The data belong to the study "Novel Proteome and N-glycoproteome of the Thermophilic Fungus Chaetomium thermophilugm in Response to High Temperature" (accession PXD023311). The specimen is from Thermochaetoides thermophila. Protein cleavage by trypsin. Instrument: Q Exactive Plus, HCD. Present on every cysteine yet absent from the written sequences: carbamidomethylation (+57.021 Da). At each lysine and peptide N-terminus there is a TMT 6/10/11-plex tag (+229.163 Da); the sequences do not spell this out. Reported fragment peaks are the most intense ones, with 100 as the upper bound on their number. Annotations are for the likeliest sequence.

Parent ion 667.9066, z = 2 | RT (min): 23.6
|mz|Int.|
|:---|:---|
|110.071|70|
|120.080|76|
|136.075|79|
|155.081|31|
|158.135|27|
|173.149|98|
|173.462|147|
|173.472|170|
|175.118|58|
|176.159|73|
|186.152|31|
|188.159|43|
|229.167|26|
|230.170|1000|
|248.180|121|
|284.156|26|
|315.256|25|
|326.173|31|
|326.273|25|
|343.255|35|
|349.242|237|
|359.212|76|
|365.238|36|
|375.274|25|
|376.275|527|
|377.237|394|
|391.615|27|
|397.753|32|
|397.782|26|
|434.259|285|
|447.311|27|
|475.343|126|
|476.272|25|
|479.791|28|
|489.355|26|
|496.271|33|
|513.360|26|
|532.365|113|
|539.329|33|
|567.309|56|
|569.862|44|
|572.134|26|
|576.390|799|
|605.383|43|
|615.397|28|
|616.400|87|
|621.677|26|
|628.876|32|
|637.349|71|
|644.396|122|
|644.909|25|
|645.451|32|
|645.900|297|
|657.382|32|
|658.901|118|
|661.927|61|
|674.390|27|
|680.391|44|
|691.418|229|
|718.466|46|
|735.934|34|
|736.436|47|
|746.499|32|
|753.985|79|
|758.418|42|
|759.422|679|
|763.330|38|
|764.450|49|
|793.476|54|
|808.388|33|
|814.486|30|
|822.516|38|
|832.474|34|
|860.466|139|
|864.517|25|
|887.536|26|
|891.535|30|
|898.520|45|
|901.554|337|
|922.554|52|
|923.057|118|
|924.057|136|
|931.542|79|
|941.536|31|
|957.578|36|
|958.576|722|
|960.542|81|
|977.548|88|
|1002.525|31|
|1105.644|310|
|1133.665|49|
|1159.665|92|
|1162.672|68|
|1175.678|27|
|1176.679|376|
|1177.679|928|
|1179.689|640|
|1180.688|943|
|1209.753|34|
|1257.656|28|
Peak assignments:
* 376.275 = y1
* 475.343 = y2
* 576.390 = y3
* 691.418 = y4
* 901.554 = y6
* 958.576 = y7
* 479.791 = y7++
* 377.237 = b1
* 434.259 = b2
* 644.396 = b4
* 759.422 = b5
* 860.466 = b6
* 674.390 = y4-NH3
* 349.242 = a1
* 616.400 = a4
* 832.474 = a6
* 658.901 = precursor-H2O++
* 326.173 = internal PID
* 120.080 = immonium F
* 230.170 = tag ion
Proposed sequence: FGPIDTVK, probability 0.99
Modified residues: only the fixed ones | Theoretical neutral mass: 1333.8011 Da | Bonds covered: 6 of 7 | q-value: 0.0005 | Species: Chaetomium thermophilum | Neutral mass: 1333.799 Da | Residues the ladder does not order: P3-I4